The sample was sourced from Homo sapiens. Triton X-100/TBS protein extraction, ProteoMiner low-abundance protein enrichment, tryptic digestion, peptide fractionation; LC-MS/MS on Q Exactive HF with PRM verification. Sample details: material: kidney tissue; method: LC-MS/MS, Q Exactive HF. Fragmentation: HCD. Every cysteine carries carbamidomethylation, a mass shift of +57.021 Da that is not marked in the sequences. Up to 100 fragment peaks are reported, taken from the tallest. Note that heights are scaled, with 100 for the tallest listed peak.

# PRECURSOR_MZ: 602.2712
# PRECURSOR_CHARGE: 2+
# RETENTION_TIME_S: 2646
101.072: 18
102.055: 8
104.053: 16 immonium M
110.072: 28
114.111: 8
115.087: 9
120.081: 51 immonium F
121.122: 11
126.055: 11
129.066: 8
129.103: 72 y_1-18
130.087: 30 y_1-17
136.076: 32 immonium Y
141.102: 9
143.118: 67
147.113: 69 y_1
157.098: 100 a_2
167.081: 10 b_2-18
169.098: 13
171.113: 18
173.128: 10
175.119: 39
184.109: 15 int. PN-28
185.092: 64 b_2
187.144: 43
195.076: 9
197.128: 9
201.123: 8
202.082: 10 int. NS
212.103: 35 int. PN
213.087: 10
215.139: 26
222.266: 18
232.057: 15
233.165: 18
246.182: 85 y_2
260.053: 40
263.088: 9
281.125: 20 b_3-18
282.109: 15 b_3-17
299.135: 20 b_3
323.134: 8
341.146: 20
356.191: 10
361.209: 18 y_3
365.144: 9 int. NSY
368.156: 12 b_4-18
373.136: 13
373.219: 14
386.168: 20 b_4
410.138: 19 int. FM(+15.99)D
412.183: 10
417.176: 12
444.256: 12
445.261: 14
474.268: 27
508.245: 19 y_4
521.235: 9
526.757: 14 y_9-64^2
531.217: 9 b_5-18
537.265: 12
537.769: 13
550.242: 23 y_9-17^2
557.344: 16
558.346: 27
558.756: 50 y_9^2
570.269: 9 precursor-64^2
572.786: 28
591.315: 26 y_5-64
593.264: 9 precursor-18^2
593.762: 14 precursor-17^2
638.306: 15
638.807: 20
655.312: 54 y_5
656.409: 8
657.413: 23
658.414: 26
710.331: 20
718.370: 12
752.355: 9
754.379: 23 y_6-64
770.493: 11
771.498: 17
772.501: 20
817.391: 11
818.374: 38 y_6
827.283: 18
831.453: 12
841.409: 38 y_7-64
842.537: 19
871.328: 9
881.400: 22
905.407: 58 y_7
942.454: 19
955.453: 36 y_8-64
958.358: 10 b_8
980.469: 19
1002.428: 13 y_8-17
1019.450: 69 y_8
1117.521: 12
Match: SPNSYFM(+15.99)DVK
Reliability: high, 99%
Calculated monoisotopic mass: 1202.5278 Da
Intensity explained: 54%
Backbone bonds with an ion: 9 of 9
Residues the ladder does not order: none